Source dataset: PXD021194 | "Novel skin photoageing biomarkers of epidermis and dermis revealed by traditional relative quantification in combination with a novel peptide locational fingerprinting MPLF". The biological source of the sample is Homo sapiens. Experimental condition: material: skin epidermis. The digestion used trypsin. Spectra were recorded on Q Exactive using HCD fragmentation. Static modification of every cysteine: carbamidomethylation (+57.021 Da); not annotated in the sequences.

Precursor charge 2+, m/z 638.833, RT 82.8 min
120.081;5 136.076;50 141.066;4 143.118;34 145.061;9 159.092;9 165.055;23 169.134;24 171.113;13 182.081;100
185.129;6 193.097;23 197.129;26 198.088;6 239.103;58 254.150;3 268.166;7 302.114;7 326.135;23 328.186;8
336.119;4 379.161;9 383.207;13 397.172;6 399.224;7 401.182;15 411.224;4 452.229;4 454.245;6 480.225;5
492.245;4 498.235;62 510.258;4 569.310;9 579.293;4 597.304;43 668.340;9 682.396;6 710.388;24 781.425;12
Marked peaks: imm. Y (136.076), a2 (143.118), int(SG) (145.061), imm. W (159.092), int(VP-CO) (169.134), b2 (171.113), y1 (182.081), int(LA) (185.129), int(VP) (197.129), y2 (239.103), b3 (268.166), int(WD) (302.114), y3 (326.135), int(DVL) (328.186), y4-H2O (379.161), int(PVW) (383.207), y4 (397.172), int(DVLA) (399.224), int(VWD) (401.182), y5-H2O (492.245), int(PVWD) (498.235), y5 (510.258), int(PVWDV) (597.304), b6 (668.340), int(PVWDVL) (710.388)
Candidates, best first:
#1 AVPVWDVLASGY 0.99
Formula: C61H89N13O17
Theoretical neutral mass: 1275.6499 Da
Explained intensity: 83%
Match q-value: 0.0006
Species: Homo sapiens
Precursor neutral mass: 1275.651 Da
Termini: one end was not made by the enzyme
Order taken from the database: A1-V2, V4-D6